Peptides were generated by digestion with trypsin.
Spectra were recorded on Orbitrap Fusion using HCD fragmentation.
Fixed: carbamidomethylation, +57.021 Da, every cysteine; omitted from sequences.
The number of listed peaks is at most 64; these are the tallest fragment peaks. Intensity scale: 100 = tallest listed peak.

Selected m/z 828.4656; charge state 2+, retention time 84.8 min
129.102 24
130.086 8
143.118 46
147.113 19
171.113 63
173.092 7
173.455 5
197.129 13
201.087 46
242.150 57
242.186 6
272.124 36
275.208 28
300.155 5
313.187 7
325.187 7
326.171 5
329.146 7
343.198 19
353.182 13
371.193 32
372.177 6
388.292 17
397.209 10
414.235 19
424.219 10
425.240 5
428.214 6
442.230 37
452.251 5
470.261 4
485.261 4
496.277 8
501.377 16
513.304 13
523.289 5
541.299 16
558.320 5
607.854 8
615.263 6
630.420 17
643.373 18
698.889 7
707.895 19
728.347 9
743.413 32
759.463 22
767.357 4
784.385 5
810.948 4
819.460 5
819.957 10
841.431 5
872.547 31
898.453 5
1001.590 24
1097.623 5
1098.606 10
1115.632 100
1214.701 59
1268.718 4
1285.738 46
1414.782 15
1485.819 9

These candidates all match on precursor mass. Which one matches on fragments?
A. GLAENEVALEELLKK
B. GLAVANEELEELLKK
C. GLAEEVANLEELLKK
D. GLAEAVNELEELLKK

Candidate D: GLAEAVNELEELLKK. Matched ions (b and y): 17 for A, 15 for B, 17 for C and 24 for D.

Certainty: 0.99
Annotated peaks: y1 (147.113), y2 (275.208), y3 (388.292), y4 (501.377), y5 (630.420), y6 (759.463), y7 (872.547), y8 (1001.590), y9 (1115.632), y9++ (558.320), y10 (1214.701), y10++ (607.854), y11 (1285.738), y11++ (643.373), y12 (1414.782), y12++ (707.895), y13 (1485.819), y13++ (743.413), b2 (171.113), b3 (242.150), b4 (371.193), b5 (442.230), b6 (541.299), b8 (784.385), y1-H2O (129.102), y1-NH3 (130.086), y9-H2O (1097.623), y9-NH3 (1098.606), y11-NH3 (1268.718), y12-H2O++ (698.889), b4-H2O (353.182), b5-H2O (424.219), b6-H2O (523.289), b8-NH3 (767.357), a2 (143.118), a4 (343.198), a5 (414.235), a6 (513.304), p-H2O++ (819.460), p-NH3++ (819.957), internal-AE-CO (173.092), internal-AE (201.087), internal-LK (242.186), internal-AEA (272.124), internal-EAV (300.155), internal-ELE (372.177), internal-LEEL (485.261)